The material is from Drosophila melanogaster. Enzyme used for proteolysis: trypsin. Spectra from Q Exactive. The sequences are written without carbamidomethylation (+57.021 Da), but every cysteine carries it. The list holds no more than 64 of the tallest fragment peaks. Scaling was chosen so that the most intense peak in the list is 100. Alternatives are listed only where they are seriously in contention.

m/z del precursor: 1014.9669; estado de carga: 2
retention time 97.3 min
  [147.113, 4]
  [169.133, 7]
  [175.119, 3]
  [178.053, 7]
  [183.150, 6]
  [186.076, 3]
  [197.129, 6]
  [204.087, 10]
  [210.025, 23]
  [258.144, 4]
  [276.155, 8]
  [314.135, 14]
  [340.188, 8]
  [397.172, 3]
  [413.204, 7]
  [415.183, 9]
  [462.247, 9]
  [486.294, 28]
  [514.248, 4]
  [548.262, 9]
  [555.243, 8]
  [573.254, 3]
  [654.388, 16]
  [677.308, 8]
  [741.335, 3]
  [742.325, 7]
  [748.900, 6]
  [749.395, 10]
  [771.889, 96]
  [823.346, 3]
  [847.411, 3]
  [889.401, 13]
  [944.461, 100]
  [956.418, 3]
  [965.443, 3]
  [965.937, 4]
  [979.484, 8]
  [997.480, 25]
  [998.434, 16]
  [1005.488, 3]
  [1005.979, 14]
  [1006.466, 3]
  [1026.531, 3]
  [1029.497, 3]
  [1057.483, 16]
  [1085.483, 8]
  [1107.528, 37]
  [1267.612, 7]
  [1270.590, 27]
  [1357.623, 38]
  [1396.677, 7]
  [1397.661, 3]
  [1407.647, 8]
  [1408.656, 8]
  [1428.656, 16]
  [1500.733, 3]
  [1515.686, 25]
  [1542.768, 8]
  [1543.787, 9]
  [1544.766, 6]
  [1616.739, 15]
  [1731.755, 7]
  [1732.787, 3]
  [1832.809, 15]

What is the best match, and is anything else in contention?
* VPTDTSASYYPGIEGCGVR [0.99]

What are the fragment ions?
- y9, 944.461
- y12, 1357.623
- y10, 1107.528
- y11, 1270.590
- y14, 1515.686
- a10, 1057.483
- y13, 1428.656
- y15, 1616.739
- y17, 1832.809
- int. PTD, 314.135
- prec-18(2+), 1005.979
- y5, 548.262
- int. PTDT, 415.183
- b10, 1085.483
- y6, 677.308
- y16, 1731.755
- a2, 169.133
- b4, 413.204
- b2, 197.129
- b5, 514.248
- y18(2+) M+1, 965.937
- y1, 175.119
- int. PTDTSA, 573.254
- prec-17(2+), 1006.466
- y18(2+), 965.443
- y8, 847.411
- b8-18, 741.335
- y18-18(2+), 956.418

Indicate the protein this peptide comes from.
Protein smoothened (smo, P91682), residues 223 to 241.

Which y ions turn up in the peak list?
y1, y5, y6, y8, y9, y10, y11, y12, y13, y14, y15, y16, y17 and y18.